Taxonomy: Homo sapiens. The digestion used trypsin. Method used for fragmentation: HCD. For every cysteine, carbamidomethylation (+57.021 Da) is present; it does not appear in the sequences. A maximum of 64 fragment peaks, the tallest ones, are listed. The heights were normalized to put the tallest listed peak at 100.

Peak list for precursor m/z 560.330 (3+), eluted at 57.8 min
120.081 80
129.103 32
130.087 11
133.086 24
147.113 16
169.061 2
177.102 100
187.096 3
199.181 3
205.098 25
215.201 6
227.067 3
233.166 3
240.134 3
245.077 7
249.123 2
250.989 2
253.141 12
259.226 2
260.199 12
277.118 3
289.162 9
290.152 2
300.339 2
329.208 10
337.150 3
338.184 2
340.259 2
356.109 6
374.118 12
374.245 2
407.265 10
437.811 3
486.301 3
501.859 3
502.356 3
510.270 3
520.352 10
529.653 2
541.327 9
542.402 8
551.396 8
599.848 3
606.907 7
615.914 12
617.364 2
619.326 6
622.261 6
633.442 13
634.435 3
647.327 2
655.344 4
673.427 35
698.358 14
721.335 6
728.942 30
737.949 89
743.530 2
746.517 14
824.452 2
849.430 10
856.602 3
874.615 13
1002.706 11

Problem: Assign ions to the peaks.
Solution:
ion	m/z
y1	147.11
y2	260.20
y3	407.27
y4	520.35
y5	633.44
y6	746.52
y7	874.62
y7²⁺	437.81
y8	1002.71
y8²⁺	501.86
y9²⁺	551.40
y10²⁺	615.91
y11²⁺	673.43
y12²⁺	737.95
y13³⁺	541.33
b2	205.10
y1-H2O	129.10
y1-NH3	130.09
y10-H2O²⁺	606.91
y12-H2O²⁺	728.94
a2	177.10
int ED-H2O	227.07
int ED	245.08
int FE-CO	249.12
int FE	277.12
int LLL	340.26
int EDE-H2O	356.11
int EDE	374.12
int LLF	374.25
imm F	120.08

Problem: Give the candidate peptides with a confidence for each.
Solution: GFEDEVKKLLLFLK
Confidence: high, 99%
Next best: none found